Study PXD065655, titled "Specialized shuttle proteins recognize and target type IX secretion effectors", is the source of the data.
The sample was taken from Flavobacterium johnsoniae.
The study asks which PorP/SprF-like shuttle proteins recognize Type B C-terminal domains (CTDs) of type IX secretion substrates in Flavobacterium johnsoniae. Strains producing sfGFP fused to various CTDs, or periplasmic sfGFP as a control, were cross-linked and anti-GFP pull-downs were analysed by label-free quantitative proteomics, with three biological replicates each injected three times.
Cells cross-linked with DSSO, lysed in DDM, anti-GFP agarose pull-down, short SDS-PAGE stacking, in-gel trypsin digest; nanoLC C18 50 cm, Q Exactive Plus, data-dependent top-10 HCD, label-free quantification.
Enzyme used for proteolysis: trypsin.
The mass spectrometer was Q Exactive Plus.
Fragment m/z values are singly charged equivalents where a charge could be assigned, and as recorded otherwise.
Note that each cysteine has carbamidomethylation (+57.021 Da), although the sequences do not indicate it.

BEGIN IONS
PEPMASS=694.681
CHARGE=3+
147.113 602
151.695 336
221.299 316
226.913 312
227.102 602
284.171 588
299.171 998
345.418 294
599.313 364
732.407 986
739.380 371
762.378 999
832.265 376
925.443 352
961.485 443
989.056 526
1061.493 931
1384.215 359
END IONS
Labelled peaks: {"762.38": "y6", "732.41": "b6", "147.11": "y1", "284.17": "y2", "599.31": "y5", "925.44": "y7"}
Putative IDs:
#1 NYKLNVPEAQYYTDVHK [highly likely]
Mods: none
Calculated mass: 2081.0218 Da
Explained intensity: 40%
Bond coverage: 6 of 16
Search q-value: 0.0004
From protein: S1/P1 Nuclease (SAMN05444388_110104, A0A1M5SRC4)
Observed mass: 2081.021 Da